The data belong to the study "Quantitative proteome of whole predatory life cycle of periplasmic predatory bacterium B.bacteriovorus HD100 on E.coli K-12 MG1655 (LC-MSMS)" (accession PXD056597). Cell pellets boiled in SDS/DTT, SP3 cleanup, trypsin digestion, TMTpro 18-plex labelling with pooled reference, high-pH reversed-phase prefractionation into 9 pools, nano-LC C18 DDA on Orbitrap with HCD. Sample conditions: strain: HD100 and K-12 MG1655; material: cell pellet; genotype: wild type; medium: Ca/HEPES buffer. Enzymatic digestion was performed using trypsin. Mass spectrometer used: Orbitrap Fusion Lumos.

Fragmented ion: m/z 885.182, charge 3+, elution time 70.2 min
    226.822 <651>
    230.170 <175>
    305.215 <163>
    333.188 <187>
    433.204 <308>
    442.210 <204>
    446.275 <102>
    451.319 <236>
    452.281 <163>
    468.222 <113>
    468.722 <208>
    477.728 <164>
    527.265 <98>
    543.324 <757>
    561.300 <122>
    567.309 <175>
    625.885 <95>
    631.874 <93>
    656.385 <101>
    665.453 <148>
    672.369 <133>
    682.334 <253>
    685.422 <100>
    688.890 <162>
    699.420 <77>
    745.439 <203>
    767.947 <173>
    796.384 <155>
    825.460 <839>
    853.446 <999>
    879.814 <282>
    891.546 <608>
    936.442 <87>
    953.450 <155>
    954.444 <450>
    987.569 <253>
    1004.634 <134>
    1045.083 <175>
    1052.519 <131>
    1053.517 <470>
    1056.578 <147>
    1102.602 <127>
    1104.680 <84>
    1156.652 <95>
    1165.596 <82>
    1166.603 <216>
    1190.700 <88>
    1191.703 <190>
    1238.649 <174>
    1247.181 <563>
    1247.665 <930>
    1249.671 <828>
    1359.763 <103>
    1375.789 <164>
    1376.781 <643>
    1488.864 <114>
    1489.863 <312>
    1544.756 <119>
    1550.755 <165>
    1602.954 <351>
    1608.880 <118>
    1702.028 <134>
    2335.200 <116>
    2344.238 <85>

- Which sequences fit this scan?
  {"(+304.21)-K(+304.21)VEVEGFHDLPETLK(+304.21)": "99%"}

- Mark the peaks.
  - y1 +K(+304.21), 451.319
- y3 +TL, 665.453
- y5 +PE, 891.546
- y5(2+), 446.275
- y6 +L, 1004.634
- b6(2+), 625.885
- b7(2+) +F, 699.420
- b8(2+) +H, 767.947
- b9(2+) +D, 825.460
- tag ion, 305.215
Likely also present: (+304.21)-FDDNSAVLINASK(+304.21)EPIGTR [z=3] - y3 333.188, y5 543.324, b2 567.309, y6 672.369, b3 682.334, b4 796.384, b6 954.444, b7 1053.517, b8 1166.603, y8 1191.703, y10 1376.781, y11 1489.863, y12 1602.954